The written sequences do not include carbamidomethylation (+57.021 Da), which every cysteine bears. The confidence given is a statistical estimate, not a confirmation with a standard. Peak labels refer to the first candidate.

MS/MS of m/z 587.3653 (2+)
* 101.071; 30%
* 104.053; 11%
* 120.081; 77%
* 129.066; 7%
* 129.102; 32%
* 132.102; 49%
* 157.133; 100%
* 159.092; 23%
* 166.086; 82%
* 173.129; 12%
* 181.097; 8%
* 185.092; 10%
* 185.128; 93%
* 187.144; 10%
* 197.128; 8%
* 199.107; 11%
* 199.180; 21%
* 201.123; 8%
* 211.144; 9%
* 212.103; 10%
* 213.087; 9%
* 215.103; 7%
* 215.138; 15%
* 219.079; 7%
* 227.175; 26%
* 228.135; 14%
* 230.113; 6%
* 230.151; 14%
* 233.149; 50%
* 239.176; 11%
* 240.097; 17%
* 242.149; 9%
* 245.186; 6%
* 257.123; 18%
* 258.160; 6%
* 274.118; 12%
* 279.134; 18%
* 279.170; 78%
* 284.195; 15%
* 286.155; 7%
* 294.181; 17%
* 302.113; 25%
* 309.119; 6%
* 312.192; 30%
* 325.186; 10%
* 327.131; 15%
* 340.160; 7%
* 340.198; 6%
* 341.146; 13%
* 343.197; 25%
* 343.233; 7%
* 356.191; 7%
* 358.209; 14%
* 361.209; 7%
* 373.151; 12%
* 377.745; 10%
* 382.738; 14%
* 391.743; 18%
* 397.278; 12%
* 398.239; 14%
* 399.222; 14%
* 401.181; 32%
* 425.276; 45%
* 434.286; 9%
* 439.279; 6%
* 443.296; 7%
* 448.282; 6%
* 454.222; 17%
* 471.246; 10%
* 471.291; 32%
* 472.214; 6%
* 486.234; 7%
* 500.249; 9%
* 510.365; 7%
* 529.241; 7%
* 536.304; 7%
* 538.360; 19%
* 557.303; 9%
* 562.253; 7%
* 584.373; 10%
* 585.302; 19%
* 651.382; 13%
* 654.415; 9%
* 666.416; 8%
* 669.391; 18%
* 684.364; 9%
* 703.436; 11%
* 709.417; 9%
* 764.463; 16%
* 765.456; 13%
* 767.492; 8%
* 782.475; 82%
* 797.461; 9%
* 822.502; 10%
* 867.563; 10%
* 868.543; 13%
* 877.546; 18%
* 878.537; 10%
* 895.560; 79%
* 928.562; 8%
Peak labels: {"y1": 166.086, "y2": 279.170, "y6": 703.436, "b2": 230.151, "b3": 358.209, "b4": 471.291, "b6": 669.391, "b7": 782.475, "b7^2": 391.743, "b8": 895.560, "b8^2": 448.282, "b3-H2O": 340.198, "b6-H2O": 651.382, "b7-H2O": 764.463, "b7-NH3": 765.456, "b7-H2O^2": 382.738, "b8-H2O": 877.546, "b8-NH3": 878.537, "b8-H2O^2": 439.279, "a4": 443.296, "a8": 867.563, "int. LPT-H2O": 294.181, "int. LPT": 312.192, "int. LPTL": 425.276, "int. PTLIL": 538.360, "Imm-Q": 101.071, "Imm-F": 120.081}
Assignment: TKQLPTLILF
Reliability: 99%
Formula: C57H96N12O14
Error: -0.7 ppm
Cleavages seen: 7 of 9
Taxon: Homo sapiens
Measured neutral mass: 1172.716 Da
Order not fixed by the main ion series: T1-K2, P5-T6

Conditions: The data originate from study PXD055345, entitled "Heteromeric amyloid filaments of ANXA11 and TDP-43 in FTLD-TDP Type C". Sample origin: Homo sapiens. Recorded for this sample: material: prefrontal cortex, sarkosyl-insoluble filament extract; clinical group: FTLD-TDP type C; extract: sarkosyl-insoluble, chymotrypsin digest; fraction: 4. Peptides were produced with chymotrypsin as the protease. Recorded with HCD fragmentation (instrument: Q Exactive Plus).